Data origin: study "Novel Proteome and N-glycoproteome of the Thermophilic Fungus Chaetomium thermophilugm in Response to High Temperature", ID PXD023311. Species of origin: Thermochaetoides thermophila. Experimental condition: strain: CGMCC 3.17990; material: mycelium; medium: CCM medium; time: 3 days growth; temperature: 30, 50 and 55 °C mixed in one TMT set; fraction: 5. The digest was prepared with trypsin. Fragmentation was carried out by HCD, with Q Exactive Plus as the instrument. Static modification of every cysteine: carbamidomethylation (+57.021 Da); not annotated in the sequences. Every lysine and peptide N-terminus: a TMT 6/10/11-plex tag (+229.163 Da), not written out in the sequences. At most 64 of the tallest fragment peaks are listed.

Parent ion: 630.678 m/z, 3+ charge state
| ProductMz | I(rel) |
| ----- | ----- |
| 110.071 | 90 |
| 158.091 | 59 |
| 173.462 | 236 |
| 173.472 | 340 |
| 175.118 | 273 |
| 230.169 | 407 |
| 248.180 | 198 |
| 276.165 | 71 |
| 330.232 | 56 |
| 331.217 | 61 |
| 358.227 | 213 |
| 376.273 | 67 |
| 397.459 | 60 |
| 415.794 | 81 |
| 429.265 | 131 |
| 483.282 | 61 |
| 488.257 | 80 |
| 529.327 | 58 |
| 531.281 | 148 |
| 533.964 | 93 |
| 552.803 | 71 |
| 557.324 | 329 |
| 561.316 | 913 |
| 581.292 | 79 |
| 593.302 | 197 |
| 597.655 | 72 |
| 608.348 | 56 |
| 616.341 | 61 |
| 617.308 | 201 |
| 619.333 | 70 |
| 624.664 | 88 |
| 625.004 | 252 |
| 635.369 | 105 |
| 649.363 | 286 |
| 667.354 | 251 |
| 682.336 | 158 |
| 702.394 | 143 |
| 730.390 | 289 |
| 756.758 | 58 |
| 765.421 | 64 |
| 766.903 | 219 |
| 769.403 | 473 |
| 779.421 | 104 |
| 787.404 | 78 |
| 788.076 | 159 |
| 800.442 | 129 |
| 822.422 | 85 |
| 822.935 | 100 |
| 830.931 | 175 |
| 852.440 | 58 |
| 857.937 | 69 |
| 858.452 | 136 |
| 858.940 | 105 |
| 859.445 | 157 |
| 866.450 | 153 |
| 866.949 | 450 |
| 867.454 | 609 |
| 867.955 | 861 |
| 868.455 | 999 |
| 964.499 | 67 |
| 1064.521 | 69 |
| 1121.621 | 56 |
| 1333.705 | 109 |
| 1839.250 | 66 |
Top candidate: QAQPDNGKPYSAR
Posterior probability: 0.99
Lower-ranked matches: nothing close
Modifications: only the fixed ones
Formula: C76[13C]8H134N22[15N]2O25
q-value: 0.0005
Protein's organism: Chaetomium thermophilum
Peak labels:
561.316: y8++
769.403: b5+
230.169: tag ion
557.324: b3+
649.363: b8++
175.118: y1+
625.004: prec-NH3+++
667.354: y10++
766.903: y12++
358.227: b1+
593.302: y5+
858.452: b12++
429.265: b2+
1333.705: y10+
779.421: b10++
822.935: b11++
552.803: y8-NH3++
158.091: y1-NH3+
529.327: a3+
330.232: a1+
1121.621: y8+